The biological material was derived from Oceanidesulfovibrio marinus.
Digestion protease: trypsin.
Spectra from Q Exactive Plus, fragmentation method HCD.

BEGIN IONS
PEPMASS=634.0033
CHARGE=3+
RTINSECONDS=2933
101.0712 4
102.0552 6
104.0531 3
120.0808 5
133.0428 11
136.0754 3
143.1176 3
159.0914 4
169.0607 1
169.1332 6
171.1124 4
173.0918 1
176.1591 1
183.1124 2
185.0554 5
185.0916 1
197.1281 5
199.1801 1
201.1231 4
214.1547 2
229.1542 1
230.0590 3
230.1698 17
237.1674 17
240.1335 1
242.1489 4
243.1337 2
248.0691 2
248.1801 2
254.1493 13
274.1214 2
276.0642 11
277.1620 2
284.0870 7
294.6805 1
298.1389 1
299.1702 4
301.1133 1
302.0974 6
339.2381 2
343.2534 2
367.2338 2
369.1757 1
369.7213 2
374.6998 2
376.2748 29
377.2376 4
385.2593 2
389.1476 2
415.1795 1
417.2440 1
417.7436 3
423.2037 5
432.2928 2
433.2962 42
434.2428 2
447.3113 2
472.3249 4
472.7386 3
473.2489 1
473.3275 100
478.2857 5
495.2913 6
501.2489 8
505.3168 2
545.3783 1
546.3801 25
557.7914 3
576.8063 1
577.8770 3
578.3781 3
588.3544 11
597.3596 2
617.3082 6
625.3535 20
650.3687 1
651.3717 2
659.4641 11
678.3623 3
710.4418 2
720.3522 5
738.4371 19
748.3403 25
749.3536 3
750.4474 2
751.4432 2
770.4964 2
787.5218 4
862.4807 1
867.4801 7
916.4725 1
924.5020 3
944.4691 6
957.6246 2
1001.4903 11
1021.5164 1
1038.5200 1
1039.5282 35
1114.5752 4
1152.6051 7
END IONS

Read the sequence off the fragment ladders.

The neutral mass of the precursor (m/z 634.0033, 3+) is 1898.988 Da.

y series, reading in from the C-terminus, initial value water plus a proton (19.018):
y1 376.2748: +357.2570 = K(+229.16)
y2 473.3275: +97.0527 = P
y3 588.3544: +115.0269 = D
From the end of the y ladder to the whole peptide (MH+): 1311.64 = an open gap

b series, N-terminal end first, starting from the mass of a proton (1.007):
b1 377.2376: +376.2303 = F with the terminal +229.16
b2 478.2857: +101.0481 = T
b3 625.3535: +147.0678 = F
b4 738.4371: +113.0836 = L/I
b5 867.4801: +129.0430 = E
b6 924.5020: +57.0219 = G
b7 1039.5282: +115.0262 = D
b8 1152.6051: +113.0769 = L/I

Across the two ladders, b 1152.6051 to the complement of y 588.3544: 160.04 = C(+57.02)

The matching sequence is [+229.1629]-FTFIEGDIC[+57.0215]DPK[+229.1629], which has a calculated mass of 1898.985 Da. Note that the steps do not separate L from I.

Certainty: secure
Ions assigned: Imm-E (102.0552), Imm-F (120.0808), Imm-C(cam) (133.0428), cleaved tag (230.1698), y(2)(2+) (237.1674), IE internal (243.1337), C[+57.0215]D-CO internal (248.0691), IC[+57.0215] internal (274.1214), C[+57.0215]D internal (276.0642), EGD-H2O internal (284.0870), y(3)(2+) (294.6805), EGD internal (302.0974), y(4)(2+) (374.6998), y(1) (376.2748), b(1) (377.2376), DIC[+57.0215] internal (389.1476), IEGD internal (415.1795), y(2) (473.3275), b(2) (478.2857), y(3) (588.3544), a(3) (597.3596), b(3) (625.3535), a(4) (710.4418), b(4) (738.4371), b(5) (867.4801), b(6) (924.5020), b(7)-H2O (1021.5164), b(7) (1039.5282), b(8) (1152.6051)
Likely also present: [+229.1629]-GGESGMPVGLQLIGK[+229.1629] [z=3] - y(2) (433.2962), y(3) (546.3801), b(5) (617.3082), y(4) (659.4641), y(5) (787.5218), b(8) (944.4691), y(7) (957.6246), b(9) (1001.4903), b(10) (1114.5752)